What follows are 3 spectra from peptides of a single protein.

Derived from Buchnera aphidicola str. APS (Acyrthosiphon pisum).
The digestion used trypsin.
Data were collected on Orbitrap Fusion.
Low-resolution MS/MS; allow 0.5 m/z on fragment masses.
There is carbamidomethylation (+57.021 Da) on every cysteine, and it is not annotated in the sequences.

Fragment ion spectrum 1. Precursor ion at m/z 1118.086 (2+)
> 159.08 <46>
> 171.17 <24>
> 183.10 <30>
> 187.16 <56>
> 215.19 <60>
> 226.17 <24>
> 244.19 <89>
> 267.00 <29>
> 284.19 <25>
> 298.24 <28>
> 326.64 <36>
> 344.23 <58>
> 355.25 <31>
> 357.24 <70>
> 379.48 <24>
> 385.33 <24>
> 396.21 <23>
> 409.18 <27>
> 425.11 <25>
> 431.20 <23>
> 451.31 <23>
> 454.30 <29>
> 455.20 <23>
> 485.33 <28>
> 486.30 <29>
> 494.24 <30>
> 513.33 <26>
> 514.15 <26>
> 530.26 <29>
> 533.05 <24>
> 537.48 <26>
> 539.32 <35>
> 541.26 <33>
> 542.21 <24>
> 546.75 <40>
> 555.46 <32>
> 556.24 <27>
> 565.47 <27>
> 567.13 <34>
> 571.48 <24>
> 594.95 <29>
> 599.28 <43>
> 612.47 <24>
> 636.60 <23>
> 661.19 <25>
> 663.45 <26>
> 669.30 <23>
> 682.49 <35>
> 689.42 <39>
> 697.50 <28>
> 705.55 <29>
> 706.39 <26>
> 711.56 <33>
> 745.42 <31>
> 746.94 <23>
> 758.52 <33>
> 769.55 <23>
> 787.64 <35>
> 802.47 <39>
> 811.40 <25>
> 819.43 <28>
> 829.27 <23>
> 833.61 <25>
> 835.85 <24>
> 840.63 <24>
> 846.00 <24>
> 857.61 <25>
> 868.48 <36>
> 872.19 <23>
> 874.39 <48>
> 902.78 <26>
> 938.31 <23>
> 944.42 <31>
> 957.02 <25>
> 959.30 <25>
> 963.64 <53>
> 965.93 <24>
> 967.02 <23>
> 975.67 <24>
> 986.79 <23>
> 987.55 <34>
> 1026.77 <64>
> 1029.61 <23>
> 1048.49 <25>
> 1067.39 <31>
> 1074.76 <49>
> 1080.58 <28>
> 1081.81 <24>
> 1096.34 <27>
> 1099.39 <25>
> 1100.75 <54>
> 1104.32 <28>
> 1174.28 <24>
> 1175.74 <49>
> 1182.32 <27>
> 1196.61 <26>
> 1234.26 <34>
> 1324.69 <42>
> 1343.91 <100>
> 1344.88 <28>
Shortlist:
#1 TLEWSTSSPAPLYNFAIIPK, very strong
Fragment ions:
1343.91 y12
244.19 y2
357.24 y3
215.19 b2
344.23 b3
187.16 a2
1175.74 y10
874.39 b8-H2O
159.08 imm W
599.28 b5-H2O
802.47 y7
530.26 b4
1344.88 y12+i
226.17 y2-H2O

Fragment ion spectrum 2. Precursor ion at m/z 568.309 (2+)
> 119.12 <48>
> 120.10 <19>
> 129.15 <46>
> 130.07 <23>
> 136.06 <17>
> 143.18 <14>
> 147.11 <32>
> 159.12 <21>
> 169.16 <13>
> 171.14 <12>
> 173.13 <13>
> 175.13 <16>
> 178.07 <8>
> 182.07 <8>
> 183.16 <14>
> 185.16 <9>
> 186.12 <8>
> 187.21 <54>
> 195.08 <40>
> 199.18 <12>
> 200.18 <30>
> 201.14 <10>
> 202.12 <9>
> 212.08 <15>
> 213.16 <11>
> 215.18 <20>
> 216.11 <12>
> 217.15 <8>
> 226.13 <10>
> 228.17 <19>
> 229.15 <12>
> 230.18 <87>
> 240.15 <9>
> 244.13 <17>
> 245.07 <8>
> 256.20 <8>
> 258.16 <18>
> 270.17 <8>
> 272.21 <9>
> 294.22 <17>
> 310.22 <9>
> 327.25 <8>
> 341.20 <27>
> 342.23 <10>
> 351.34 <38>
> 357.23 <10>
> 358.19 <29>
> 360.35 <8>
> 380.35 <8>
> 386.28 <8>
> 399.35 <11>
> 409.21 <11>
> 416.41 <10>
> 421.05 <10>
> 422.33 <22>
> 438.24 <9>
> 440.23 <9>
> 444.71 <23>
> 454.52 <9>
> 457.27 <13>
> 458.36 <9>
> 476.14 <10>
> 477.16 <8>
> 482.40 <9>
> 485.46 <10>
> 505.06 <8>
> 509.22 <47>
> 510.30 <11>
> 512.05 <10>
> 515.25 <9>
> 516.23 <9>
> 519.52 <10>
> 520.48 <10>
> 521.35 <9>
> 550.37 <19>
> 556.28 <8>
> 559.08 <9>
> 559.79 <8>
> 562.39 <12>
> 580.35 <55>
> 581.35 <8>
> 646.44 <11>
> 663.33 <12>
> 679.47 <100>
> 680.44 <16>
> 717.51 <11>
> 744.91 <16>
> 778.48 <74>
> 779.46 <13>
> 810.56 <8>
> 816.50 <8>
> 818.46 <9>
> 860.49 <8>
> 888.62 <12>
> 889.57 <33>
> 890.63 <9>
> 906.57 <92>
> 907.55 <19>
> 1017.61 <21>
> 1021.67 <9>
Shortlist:
#1 TQQVVASAGFK, very strong
Fragment ions:
679.47 y7
906.57 y9
230.18 b2
778.48 y8
580.35 y6
509.22 y5
129.15 y1-H2O
351.34 y3
889.57 y9-NH3
147.11 y1
358.19 b3
341.20 b3-NH3
422.33 y4
1017.61 y10-NH3
120.10 imm F
907.55 y9+i
294.22 y2
680.44 y7+i
212.08 b2-H2O
779.46 y8+i
457.27 b4
562.39 y6-H2O
510.30 y5+i
440.23 b4-NH3
890.63 y9-NH3+i
556.28 b5
581.35 y6+i

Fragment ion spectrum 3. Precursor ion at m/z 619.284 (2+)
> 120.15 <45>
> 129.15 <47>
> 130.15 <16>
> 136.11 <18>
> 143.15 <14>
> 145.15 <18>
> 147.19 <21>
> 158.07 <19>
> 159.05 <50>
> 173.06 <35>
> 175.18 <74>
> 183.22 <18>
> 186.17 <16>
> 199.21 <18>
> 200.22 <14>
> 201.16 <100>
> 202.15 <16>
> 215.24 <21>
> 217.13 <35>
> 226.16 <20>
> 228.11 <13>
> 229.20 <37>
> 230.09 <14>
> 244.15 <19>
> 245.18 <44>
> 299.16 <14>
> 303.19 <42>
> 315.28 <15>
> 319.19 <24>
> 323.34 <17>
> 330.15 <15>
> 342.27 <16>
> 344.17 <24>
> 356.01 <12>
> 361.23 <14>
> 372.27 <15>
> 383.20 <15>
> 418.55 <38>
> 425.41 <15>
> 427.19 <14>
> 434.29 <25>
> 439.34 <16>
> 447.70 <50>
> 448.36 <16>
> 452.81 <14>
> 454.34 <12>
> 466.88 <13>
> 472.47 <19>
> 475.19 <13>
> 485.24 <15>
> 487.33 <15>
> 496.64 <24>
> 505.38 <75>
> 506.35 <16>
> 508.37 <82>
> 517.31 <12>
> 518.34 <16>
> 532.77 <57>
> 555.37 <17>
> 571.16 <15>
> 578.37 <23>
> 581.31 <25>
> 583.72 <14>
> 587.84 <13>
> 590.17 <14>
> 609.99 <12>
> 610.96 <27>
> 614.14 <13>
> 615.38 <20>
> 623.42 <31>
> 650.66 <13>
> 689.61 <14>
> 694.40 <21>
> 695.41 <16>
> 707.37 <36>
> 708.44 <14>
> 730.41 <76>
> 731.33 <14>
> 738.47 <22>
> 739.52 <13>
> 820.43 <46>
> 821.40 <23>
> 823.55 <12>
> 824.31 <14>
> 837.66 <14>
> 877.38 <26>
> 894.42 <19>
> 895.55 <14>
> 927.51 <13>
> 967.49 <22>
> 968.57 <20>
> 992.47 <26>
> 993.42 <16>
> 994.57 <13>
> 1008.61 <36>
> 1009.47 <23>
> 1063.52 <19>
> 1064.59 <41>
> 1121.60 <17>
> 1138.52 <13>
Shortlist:
#1 VEDRDDFWR, very strong
Fragment ions:
201.16 a2
508.37 y3
730.41 b6
505.38 y7(2+)
175.18 y1
159.05 imm W
447.70 y6(2+)
120.15 imm F
229.20 b2
623.42 y4
877.38 b7
992.47 y7-NH3
344.17 b3
738.47 y5
615.38 b5
894.42 y6
1063.52 b8
993.42 y7-NH3+i
361.23 y2
895.55 y6+i
731.33 b6+i
739.52 y5+i
1138.52 y8

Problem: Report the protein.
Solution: Cytochrome bo(3) ubiquinol oxidase subunit 1 (cyoB, P57543).

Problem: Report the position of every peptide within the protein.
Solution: TQQVVASAGFK (81-91), TLEWSTSSPAPLYNFAIIPK (538-557), VEDRDDFWR (558-566).

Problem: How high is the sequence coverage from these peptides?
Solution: They cover 6% of the protein, 40 of its 662 residues.